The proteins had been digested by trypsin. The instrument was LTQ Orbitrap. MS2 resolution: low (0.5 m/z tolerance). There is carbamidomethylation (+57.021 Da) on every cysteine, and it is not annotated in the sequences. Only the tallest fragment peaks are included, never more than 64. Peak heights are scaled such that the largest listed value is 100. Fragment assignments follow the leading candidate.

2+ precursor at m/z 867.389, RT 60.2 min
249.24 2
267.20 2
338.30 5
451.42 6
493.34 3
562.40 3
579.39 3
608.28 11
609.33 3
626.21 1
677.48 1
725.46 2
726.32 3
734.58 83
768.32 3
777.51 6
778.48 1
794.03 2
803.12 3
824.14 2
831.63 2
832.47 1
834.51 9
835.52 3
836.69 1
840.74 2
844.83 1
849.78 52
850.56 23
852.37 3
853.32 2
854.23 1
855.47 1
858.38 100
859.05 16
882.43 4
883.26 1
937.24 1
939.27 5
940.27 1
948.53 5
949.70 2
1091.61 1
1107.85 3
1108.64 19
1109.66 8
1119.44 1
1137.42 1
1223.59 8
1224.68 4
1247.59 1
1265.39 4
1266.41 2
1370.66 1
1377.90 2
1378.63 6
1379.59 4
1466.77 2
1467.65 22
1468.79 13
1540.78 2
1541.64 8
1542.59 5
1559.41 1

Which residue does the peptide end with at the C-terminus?
That is arginine (R).

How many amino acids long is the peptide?
Peptide length = 14 residues.

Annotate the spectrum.
338.30 (y(2)), 451.42 (y(3)), 579.39 (y(4)), 777.51 (y(6)), 834.51 (y(7)), 948.53 (y(8)), 1108.64 (y(9)), 1223.59 (y(10)), 1467.65 (y(12)), 734.58 (y(12)++), 803.12 (y(13)++), 267.20 (b(2)), 562.40 (y(4)-NH3), 725.46 (y(12)-H2O++), 493.34 (b(4)-H2O), 608.28 (b(5)-H2O), 768.32 (b(6)-H2O), 882.43 (b(7)-H2O), 939.27 (b(8)-H2O), 1378.63 (b(12)-H2O), 1541.64 (b(13)-H2O), 858.38 (precursor-H2O++), 778.48 (y(6) isotope), 835.52 (y(7) isotope), 883.26 (b(7)-H2O isotope), 940.27 (b(8)-H2O isotope), 949.70 (y(8) isotope), 1109.66 (y(9) isotope), 1224.68 (y(10) isotope), 1468.79 (y(12) isotope), 1542.59 (b(13)-H2O isotope)

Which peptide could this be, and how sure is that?
EHPFDCNGPTQIYR
Posterior probability: 0.99

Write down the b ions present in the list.
b2.